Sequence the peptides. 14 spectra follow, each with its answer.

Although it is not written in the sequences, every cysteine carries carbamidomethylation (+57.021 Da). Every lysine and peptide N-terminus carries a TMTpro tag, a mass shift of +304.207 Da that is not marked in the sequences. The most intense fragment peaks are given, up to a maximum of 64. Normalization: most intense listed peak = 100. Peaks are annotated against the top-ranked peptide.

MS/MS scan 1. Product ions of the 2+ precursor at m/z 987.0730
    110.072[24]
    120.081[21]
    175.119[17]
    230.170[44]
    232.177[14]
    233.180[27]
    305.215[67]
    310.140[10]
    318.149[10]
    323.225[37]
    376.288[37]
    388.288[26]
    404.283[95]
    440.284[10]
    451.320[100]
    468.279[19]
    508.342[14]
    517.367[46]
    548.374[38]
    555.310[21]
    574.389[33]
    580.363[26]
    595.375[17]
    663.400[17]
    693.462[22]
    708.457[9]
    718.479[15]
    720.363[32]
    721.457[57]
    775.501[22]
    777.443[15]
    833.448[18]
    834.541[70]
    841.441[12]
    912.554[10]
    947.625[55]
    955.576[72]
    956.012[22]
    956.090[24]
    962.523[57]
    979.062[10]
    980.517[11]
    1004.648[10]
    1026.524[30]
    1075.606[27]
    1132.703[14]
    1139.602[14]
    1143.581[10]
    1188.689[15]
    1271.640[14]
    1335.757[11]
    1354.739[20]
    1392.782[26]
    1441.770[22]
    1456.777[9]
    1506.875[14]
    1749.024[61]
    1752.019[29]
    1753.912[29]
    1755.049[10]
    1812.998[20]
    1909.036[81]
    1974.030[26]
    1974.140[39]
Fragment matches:
120.08 immonium F
305.22 cleaved tag
376.29 a1
404.28 b1
451.32 y1
517.37 b2
574.39 b3
580.36 y2
663.40 y3-64
693.46 a4
721.46 b4
777.44 y4-64
834.54 b5
841.44 y4
947.63 b6
962.52 y6-64
1004.65 b7
1026.52 y6
1075.61 y7-64
1132.70 b8
1139.60 y7
1188.69 y8-64
1335.76 y9-64
1392.78 y10-64
1456.78 y10
Best hit: VLGFLIGQNM[+15.9949]EK (0.99)
PTMs: oxidation on M10
Calculated monoisotopic mass: 1972.1313 Da

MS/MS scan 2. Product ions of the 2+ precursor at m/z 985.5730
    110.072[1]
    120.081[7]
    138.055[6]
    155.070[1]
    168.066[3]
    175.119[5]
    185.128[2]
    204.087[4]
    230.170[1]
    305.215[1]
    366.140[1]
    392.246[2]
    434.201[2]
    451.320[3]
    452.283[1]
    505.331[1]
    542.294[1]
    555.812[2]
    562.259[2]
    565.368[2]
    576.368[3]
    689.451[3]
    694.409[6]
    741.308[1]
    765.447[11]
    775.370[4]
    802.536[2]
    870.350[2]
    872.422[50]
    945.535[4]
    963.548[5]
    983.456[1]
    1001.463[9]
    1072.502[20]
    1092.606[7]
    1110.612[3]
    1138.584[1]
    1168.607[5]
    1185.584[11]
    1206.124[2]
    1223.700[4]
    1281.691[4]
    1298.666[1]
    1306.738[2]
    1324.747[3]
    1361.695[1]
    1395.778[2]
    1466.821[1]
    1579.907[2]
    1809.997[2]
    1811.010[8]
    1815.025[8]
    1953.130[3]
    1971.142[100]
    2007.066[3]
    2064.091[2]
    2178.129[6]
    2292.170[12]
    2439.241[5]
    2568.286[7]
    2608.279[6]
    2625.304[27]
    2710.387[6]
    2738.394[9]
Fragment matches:
120.08 immonium F
175.12 y1
305.22 cleaved tag
392.25 b1
505.33 b2
576.37 b3
689.45 b4
802.54 b5
1168.61 y11
1281.69 y12
Best hit: SLALLGQTFALASAFR (0.90)
PTMs: only the fixed ones
Calculated monoisotopic mass: 1969.1321 Da

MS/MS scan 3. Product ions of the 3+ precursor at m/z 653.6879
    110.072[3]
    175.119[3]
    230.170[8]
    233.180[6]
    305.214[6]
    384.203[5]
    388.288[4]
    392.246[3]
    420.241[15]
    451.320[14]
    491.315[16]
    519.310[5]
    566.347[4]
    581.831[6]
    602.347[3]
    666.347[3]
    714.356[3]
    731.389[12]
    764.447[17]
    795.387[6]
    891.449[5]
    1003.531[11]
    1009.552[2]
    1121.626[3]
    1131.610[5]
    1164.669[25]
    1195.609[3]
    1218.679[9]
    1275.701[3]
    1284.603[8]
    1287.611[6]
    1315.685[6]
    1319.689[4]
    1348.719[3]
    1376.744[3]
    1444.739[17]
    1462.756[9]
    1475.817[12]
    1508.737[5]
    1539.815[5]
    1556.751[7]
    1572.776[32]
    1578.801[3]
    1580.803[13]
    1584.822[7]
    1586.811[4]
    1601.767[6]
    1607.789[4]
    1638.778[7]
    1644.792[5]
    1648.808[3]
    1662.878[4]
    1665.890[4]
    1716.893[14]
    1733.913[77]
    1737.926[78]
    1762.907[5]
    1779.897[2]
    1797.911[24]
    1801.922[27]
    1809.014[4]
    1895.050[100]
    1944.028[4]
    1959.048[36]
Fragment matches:
305.21 cleaved tag
392.25 a1
420.24 b1
451.32 y1
491.32 a2
519.31 b2
566.35 y2
602.35 b3-64
666.35 b3
731.39 b4-64
764.45 y4
795.39 b4
1131.61 b7-64
1164.67 y7
1195.61 b7
1275.70 y8-18
1376.74 y9-64
1444.74 b10-64
1475.82 y10-64
1508.74 b10
1539.82 y10
1959.05 precursor
Best hit: DVM[+15.9949]EPFRPTDK (0.99)
PTMs: oxidation on M3
Calculated monoisotopic mass: 1958.0428 Da

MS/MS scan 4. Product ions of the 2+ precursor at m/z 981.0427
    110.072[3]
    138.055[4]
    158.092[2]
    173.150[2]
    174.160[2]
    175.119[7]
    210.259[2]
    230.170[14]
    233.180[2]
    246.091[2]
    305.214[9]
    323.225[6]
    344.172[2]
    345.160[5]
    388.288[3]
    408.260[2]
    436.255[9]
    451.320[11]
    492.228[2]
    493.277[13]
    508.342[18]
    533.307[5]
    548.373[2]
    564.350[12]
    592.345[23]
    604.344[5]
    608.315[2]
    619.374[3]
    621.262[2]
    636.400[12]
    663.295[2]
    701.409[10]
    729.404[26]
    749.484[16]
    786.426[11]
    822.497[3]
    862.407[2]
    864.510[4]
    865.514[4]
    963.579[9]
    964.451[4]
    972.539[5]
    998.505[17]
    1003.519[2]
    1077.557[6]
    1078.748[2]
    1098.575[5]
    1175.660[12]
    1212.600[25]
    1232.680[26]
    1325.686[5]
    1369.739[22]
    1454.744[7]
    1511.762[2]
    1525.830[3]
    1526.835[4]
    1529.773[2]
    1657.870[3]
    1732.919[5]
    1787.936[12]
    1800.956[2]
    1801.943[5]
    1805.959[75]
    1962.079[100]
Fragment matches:
110.07 immonium H
305.21 cleaved tag
408.26 a1
436.26 b1
451.32 y1
493.28 b2
508.34 y2
564.35 a3
592.35 b3
619.37 y3-17
636.40 y3
701.41 a4
729.40 b4
749.48 y4
786.43 b5
864.51 y5
865.51 y5 iso1
963.58 y6
998.51 b7
1175.66 y8
1212.60 b9
1232.68 y9
1325.69 b10
1369.74 y10
1525.83 y12
1526.84 y12 iso1
Best hit: MGVHGPDVDIQGK (0.99)
PTMs: only the fixed ones
Calculated monoisotopic mass: 1960.0697 Da

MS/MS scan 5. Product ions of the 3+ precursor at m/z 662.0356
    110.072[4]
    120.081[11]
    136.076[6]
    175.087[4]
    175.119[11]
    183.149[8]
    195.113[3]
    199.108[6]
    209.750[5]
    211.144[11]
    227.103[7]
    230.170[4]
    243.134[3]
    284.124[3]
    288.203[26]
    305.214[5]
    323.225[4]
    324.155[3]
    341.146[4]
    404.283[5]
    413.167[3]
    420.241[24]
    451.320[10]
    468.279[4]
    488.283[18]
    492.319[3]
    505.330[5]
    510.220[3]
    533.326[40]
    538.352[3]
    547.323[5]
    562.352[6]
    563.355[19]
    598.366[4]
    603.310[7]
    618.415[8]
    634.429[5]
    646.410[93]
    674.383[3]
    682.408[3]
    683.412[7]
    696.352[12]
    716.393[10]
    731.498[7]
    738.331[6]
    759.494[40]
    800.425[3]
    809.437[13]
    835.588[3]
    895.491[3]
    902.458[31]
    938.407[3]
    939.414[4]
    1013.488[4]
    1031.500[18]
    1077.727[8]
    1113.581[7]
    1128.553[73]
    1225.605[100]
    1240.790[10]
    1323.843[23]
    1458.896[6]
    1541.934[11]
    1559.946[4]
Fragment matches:
175.12 y1
183.15 internal-IP-28
195.11 internal-PP
199.11 internal-PE-28
211.14 internal-IP
227.10 internal-PE
243.13 internal-EL
284.12 internal-PEG
288.20 y2
305.21 cleaved tag
324.16 internal-PPE
413.17 internal-PEGE
420.24 b1
488.28 y4
505.33 a2
510.22 internal-PPEGE
533.33 b2
603.31 y5
618.42 a3
646.41 b3
716.39 y6
731.50 a4
759.49 b4
902.46 y8
1013.49 y9-18
1031.50 y9
1128.55 y10
1225.61 y11
Best hit: DILIPPEGELDAELR (0.99)
PTMs: only the fixed ones
Calculated monoisotopic mass: 1983.0849 Da

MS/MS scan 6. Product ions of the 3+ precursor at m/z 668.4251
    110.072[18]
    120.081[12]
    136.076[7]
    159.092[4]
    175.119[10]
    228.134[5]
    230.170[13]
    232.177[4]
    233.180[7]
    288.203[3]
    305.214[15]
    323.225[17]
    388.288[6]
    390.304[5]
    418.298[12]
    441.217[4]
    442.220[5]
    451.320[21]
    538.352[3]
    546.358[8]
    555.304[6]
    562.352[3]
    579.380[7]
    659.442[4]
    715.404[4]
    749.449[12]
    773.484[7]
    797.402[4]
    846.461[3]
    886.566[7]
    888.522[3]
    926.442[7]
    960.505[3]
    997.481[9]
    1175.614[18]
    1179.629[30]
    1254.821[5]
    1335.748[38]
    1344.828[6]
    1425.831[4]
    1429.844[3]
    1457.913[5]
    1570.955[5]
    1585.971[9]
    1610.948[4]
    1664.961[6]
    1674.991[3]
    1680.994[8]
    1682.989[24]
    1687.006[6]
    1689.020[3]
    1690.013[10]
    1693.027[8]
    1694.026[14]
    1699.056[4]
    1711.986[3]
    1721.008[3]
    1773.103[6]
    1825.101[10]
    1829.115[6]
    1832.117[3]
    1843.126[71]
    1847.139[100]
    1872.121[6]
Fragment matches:
305.21 cleaved tag
390.30 a1
418.30 b1
451.32 y1
538.35 y2
546.36 b2
659.44 b3
749.45 y4
773.48 b4
886.57 b5
888.52 y5-17
1254.82 b8
1344.83 y9
1457.91 y10
1585.97 y11
Best hit: LQINLLVRPNSK (0.99)
PTMs: only the fixed ones
Calculated monoisotopic mass: 2002.2548 Da

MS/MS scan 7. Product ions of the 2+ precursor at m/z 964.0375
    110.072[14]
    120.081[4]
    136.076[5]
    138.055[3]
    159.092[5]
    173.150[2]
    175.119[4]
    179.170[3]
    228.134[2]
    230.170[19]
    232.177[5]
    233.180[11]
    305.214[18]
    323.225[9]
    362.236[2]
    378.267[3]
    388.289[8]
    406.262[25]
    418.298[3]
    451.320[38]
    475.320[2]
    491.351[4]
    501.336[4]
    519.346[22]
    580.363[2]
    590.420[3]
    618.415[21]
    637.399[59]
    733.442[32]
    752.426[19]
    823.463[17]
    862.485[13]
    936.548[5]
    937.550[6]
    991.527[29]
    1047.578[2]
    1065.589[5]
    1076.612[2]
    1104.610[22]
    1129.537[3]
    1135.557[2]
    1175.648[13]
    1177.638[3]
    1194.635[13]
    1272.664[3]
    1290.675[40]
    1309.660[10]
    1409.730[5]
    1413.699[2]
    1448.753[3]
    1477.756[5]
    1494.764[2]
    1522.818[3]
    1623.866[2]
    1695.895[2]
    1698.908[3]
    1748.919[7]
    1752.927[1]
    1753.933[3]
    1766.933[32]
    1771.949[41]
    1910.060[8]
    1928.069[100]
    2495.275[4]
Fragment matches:
159.09 immonium W
305.21 cleaved tag
378.27 a1
406.26 b1
451.32 y1
491.35 a2
501.34 b2-18
519.35 b2
590.42 a3
618.42 b3
637.40 y2
733.44 b4
752.43 y3
823.46 y4
862.49 b5
936.55 y5
991.53 b6
1047.58 y6-18
1065.59 y6
1076.61 a7
1104.61 b7
1175.65 b8
1194.64 y7
1272.66 b9-18
1290.68 b9
1309.66 y8
Best hit: TLVDEELADWK (0.99)
PTMs: only the fixed ones
Calculated monoisotopic mass: 1926.0595 Da

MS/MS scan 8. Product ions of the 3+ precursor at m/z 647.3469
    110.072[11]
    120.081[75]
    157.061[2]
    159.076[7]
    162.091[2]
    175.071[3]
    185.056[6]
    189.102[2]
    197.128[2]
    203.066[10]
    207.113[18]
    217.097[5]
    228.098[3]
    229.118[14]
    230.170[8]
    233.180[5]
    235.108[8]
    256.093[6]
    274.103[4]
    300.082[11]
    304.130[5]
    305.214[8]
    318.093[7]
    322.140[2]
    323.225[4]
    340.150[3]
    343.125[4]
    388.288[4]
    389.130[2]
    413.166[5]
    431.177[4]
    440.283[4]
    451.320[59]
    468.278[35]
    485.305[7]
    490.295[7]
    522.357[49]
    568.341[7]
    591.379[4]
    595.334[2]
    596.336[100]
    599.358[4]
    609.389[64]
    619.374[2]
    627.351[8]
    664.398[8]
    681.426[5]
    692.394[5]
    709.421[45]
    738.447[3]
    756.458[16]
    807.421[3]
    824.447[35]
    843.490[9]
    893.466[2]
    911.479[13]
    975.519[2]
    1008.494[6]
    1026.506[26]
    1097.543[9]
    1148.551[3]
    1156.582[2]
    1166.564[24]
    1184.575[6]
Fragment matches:
120.08 immonium F
159.08 internal-AS
175.07 internal-DS-28
185.06 internal-DS-18
203.07 internal-DS
207.11 internal-SF-28
217.10 internal-SF-18
229.12 internal-ID
235.11 internal-SF
256.09 internal-SDA-18
274.10 internal-SDA
300.08 internal-DSD-18
304.13 internal-SFS-18
305.21 cleaved tag
318.09 internal-DSD
322.14 internal-SFS
389.13 internal-DSDA
431.18 internal-IDSD
440.28 a1
451.32 y1
468.28 b1
522.36 y2
568.34 a2
591.38 y3-18
596.34 b2
609.39 y3
681.43 a3
692.39 b3-17
709.42 b3
738.45 y4-18
756.46 y4
807.42 b4-17
824.45 b4
843.49 y5
893.47 b5-18
911.48 b5
1008.49 b6-18
1026.51 b6
1097.54 b7
1156.58 a8
1166.56 b8-18
1184.58 b8
Best hit: YQIDSDASFSAK (0.99)
PTMs: only the fixed ones
Calculated monoisotopic mass: 1939.0184 Da

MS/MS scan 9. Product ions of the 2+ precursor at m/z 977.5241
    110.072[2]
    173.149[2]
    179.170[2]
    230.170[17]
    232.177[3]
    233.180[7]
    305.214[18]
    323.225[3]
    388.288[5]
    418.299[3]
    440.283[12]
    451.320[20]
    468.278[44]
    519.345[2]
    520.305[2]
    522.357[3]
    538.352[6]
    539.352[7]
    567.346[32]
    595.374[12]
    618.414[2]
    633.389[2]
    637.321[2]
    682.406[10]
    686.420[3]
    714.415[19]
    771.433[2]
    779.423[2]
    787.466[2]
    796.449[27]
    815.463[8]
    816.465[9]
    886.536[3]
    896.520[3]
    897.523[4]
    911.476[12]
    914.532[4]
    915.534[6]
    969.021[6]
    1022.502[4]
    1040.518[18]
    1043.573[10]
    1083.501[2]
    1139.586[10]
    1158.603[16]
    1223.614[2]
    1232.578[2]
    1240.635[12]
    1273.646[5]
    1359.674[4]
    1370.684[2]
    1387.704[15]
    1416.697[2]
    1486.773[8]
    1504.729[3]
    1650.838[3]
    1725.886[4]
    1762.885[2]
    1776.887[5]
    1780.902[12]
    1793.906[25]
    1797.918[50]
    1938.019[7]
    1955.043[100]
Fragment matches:
305.21 cleaved tag
451.32 y1
520.31 b2
522.36 y2
633.39 b3
779.42 b4-17
796.45 b4
1158.60 y8
Best hit: SQIYSFTDADAK (0.90)
PTMs: only the fixed ones
Calculated monoisotopic mass: 1953.0341 Da

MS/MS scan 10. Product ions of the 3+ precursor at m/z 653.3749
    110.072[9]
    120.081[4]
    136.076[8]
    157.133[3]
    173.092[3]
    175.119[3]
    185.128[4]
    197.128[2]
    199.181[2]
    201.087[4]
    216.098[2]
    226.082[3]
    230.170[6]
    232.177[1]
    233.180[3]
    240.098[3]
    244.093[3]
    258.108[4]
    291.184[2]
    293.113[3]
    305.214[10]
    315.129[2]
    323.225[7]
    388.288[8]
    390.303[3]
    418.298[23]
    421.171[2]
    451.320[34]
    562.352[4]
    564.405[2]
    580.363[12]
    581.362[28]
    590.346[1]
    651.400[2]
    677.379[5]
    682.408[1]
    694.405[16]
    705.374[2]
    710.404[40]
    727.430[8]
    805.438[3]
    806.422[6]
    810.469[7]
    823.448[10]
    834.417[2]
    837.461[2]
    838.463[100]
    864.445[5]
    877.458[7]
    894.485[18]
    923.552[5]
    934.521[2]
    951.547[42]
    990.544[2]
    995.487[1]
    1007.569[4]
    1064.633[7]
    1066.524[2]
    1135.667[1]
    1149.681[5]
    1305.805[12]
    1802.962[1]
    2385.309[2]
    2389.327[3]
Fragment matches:
136.08 immonium Y
157.13 internal-IA-28
173.09 internal-AE-28
185.13 internal-IA
201.09 internal-AE
216.10 internal-EN-28
226.08 internal-EN-18
240.10 internal-EQ-18
244.09 internal-EN
258.11 internal-EQ
293.11 internal-YE
305.21 cleaved tag
315.13 internal-AEN
390.30 a1
418.30 b1
421.17 internal-YEQ
451.32 y1
562.35 y2-18
580.36 y2
581.36 b2
677.38 y3-17
682.41 a3
694.41 y3
710.40 b3
805.44 y4-18
806.42 y4-17
810.47 a4
823.45 y4
838.46 b4
877.46 y5-17
894.49 y5
923.55 a5
934.52 b5-17
951.55 b5
990.54 y6-17
1007.57 y6
1064.63 b6
1135.67 b7
Best hit: LYEQIIAENEK (0.99)
PTMs: only the fixed ones
Calculated monoisotopic mass: 1957.1017 Da

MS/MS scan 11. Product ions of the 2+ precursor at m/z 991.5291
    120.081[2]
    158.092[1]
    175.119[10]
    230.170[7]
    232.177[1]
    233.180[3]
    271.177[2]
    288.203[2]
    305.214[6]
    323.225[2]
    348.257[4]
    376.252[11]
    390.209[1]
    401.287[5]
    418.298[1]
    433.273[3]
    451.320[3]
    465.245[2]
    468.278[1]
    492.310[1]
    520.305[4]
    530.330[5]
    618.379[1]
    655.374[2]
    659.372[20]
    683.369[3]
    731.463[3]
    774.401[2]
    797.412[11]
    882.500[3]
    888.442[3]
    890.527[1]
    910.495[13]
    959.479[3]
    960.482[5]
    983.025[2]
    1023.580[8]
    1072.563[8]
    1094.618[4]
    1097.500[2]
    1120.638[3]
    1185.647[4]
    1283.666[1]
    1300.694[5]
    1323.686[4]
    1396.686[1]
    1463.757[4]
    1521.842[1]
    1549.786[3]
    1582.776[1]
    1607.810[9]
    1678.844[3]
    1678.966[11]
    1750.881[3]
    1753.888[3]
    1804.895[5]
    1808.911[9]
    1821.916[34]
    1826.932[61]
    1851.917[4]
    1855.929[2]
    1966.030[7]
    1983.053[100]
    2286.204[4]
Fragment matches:
158.09 y1-17
175.12 y1
271.18 y2-17
288.20 y2
305.21 cleaved tag
348.26 a1
376.25 b1
401.29 y3
433.27 b2
492.31 a3
520.31 b3
530.33 y4
655.37 a4
659.37 y5
683.37 b4
774.40 y6
797.41 b5
882.50 a6
888.44 y7
910.50 b6
959.48 y8
983.03 precursor-17^2
1023.58 b7
1072.56 y9
1094.62 b8
1185.65 y10
1323.69 b10
1549.79 y13
Best hit: AGSYNIIANDEEILR (0.99)
PTMs: only the fixed ones
Calculated monoisotopic mass: 1981.0441 Da

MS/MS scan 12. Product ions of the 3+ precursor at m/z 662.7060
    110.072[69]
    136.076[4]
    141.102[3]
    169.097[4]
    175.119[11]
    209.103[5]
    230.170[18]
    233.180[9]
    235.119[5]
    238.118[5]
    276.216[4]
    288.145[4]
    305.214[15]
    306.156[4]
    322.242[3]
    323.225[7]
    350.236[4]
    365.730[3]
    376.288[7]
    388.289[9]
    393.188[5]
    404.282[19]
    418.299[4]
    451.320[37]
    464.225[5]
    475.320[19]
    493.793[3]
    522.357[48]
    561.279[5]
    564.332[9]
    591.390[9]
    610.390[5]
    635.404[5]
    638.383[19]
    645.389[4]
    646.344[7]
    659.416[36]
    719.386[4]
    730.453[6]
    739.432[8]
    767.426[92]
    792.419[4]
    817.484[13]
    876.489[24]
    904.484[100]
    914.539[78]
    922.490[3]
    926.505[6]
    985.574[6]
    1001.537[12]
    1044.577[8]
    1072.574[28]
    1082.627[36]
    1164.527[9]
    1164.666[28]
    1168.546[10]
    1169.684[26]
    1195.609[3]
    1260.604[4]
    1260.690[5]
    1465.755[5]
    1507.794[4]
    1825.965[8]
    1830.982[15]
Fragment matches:
110.07 immonium H
136.08 immonium Y
141.10 internal-PA-28
169.10 internal-PA
209.10 internal-AH
235.12 internal-HP
305.21 cleaved tag
306.16 internal-HPA
365.73 y4^2
376.29 a1
393.19 internal-PSAH
404.28 b1
451.32 y1
464.23 internal-PSAHA
475.32 b2
522.36 y2
561.28 internal-PAPSAH
610.39 a3
638.38 b3
659.42 y3
730.45 y4
739.43 a4
767.43 b4
817.48 y5
876.49 a5
904.48 b5
914.54 y6
985.57 y7
1001.54 b6
1044.58 a7
1072.57 b7
1082.63 y8
Best hit: VAYEHPAPSAHAK (0.99)
PTMs: only the fixed ones
Calculated monoisotopic mass: 1985.0980 Da

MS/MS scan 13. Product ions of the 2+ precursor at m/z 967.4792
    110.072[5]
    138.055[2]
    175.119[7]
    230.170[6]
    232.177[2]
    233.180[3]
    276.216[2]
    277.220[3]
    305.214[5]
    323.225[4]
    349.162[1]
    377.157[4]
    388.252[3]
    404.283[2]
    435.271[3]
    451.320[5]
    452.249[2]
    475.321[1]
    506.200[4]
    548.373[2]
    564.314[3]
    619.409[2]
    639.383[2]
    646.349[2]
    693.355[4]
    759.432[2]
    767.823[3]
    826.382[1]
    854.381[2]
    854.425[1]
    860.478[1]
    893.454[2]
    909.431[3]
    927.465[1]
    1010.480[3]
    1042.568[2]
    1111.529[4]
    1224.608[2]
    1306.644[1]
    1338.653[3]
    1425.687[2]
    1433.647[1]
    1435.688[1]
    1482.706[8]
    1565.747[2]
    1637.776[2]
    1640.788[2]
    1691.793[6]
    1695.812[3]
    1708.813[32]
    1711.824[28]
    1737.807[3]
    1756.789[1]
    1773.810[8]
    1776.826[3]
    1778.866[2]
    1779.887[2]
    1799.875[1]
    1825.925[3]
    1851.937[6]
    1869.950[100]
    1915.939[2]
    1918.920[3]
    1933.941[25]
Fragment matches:
175.12 y1
305.21 cleaved tag
435.27 y3
452.25 b1
564.31 y4
646.35 b4-64
693.36 y5
759.43 b5-64
860.48 b6-64
909.43 y7
1010.48 y8
1111.53 y9
1224.61 y10
1306.64 b10-64
1338.65 y11
1425.69 y12
1435.69 b11-64
1482.71 y13
1933.94 precursor
Best hit: M[+15.9949]GSNLTTSEEEFLR (0.90)
PTMs: oxidation on M1
Calculated monoisotopic mass: 1932.9423 Da

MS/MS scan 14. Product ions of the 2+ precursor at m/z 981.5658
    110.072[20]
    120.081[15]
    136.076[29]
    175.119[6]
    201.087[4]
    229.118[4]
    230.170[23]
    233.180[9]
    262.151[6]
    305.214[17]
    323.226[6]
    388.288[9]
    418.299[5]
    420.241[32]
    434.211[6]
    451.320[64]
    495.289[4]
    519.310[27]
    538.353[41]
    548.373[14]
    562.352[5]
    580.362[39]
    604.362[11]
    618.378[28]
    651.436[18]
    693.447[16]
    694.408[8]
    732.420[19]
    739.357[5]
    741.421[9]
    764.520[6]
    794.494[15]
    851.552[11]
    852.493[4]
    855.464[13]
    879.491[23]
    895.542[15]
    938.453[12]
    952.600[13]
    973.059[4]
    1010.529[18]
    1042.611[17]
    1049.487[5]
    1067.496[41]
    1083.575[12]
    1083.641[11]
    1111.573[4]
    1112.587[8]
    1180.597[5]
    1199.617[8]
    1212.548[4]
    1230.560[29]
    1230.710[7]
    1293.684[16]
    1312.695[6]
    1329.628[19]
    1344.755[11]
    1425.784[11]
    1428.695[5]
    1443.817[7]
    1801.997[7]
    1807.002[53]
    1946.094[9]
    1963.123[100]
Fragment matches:
120.08 immonium F
305.21 cleaved tag
420.24 b1
451.32 y1
519.31 b2
538.35 y2
618.38 b3
651.44 y3
732.42 b4
764.52 y4
851.55 y5
879.49 b5
952.60 y6
973.06 precursor-17^2
1010.53 b6
1083.64 y7
1111.57 b7
1180.60 b8-18
1230.71 y8
1293.68 b9-18
1344.76 y9
1443.82 y10
Best hit: DVVNFMTSLISK (0.99)
PTMs: only the fixed ones
Calculated monoisotopic mass: 1961.1153 Da

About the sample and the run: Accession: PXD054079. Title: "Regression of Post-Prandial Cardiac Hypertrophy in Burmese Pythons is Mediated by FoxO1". The sample derives from Python bivittatus. The proteins underwent trypsin digestion. Source instrument: Q Exactive HF-X. Multiply charged fragments may be listed at their singly charged m/z, since the data were charge-deconvoluted.